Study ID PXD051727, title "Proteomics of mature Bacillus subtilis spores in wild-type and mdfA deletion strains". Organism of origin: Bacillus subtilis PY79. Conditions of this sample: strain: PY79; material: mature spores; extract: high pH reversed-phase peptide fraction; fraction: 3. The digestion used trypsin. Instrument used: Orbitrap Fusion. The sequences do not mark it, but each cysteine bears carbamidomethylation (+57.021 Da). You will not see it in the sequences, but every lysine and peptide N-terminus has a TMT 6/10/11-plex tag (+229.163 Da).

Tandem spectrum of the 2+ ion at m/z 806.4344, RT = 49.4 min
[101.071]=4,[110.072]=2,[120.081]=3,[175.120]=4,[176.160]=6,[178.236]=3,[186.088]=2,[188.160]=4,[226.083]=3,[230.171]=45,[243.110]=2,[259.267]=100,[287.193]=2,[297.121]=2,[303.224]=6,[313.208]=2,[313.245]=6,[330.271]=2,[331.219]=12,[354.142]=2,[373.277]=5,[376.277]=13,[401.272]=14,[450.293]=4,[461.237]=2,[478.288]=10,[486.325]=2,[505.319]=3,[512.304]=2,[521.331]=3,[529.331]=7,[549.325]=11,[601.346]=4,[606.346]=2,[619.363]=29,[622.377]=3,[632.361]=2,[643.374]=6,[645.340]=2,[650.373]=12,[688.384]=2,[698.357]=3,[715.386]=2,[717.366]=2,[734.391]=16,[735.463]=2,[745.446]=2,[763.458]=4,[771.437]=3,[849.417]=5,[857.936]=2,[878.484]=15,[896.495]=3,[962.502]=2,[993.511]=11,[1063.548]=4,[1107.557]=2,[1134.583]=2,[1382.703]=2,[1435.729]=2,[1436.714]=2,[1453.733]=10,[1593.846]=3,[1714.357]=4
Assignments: 120.081 = F immonium, 230.171 = cleaved tag, 303.224 = a1, 331.219 = b1, 376.277 = y1, 450.293 = a2, 478.288 = b2, 505.319 = y2, 521.331 = a3, 549.325 = b3, 619.363 = y3, 622.377 = a4, 632.361 = b4-H2O, 650.373 = b4, 717.366 = y4-NH3, 734.391 = y4, 735.463 = a5, 745.446 = b5-H2O, 763.458 = b5, 849.417 = y5, 878.484 = b6, 962.502 = y6, 993.511 = b7, 1063.548 = y7, 1107.557 = b8, 1134.583 = y8
Shortlist:
* TFATLDN[Deamidated]NEK | 0.99
Modified residues: deamidation on N7
Chemical formula: C65[13C]8H116N14[15N]2O24
Theoretical neutral mass: 1610.8557 Da
Explained intensity: 50%
Bond coverage: 9 of 9
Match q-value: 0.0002